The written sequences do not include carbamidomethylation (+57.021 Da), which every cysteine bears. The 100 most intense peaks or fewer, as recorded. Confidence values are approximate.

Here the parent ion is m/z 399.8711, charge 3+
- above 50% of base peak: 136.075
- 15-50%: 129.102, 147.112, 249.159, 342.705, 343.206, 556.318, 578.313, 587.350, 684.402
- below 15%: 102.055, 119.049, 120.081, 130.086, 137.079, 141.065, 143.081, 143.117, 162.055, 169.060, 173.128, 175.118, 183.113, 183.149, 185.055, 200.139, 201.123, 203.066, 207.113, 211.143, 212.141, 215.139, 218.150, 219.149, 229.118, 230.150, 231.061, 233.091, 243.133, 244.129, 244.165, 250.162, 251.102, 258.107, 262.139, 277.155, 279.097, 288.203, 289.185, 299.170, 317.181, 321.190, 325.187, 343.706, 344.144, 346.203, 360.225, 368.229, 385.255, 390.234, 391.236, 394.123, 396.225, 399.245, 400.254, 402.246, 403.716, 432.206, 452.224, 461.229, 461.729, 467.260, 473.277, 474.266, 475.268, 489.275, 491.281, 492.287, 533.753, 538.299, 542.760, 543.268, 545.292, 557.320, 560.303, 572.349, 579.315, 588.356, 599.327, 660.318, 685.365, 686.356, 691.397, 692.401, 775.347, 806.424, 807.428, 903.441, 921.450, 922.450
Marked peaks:
mz,ion
136.075,imm. Y
578.313,y_5
129.102,y_1-H2O
249.159,a_2
147.112,y_1
394.123,int YDD
806.424,y_7
921.450,y_8
691.397,y_6
251.102,int YD-CO
279.097,int YD
491.281,y_4
130.086,y_1-NH3
262.139,y_2
542.760,y_9²⁺
461.229,y_8²⁺
201.123,int LS
231.061,int DD
390.234,y_3
137.079,imm. Y isotope
579.315,y_5 isotope
346.203,y_6²⁺
203.066,int DD-CO
922.450,y_8 isotope
230.150,int TK
173.128,int LS-CO
403.716,y_7²⁺
432.206,int STKD
807.428,y_7 isotope
391.236,y_3 isotope
183.113,int LS-H2O
344.144,int DDL
461.729,y_8²⁺ isotope
560.303,y_5-H2O
277.155,b_2
299.170,int STK-H2O
250.162,a_2 isotope
244.129,y_2-H2O
692.401,y_6 isotope
903.441,y_8-H2O
229.118,int DL
452.224,y_8-H2O²⁺
317.181,int STK
533.753,y_9-H2O²⁺
212.141,int TK-H2O
492.287,y_4 isotope
Proposed peptides:
#1 LYDDLSTKDK | 99%
Mods: none; Molecular formula: C52H84N12O20; Error: -0.8 ppm; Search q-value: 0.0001; Observed mass: 1196.591 Da

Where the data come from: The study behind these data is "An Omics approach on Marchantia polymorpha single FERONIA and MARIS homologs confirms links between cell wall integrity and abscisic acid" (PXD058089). Sample species: Marchantia polymorpha. Sample details: run type: fraction series; material: thallus with rhizoids; pooled conditions: Tak-1, Tak-2, Mpfer-1, Mpmri-1; extract: strong cation exchange fractionation; fraction: SCX fraction 5. The protease here was trypsin. For these measurements the instrument was Q Exactive Plus and fragmentation was done by HCD.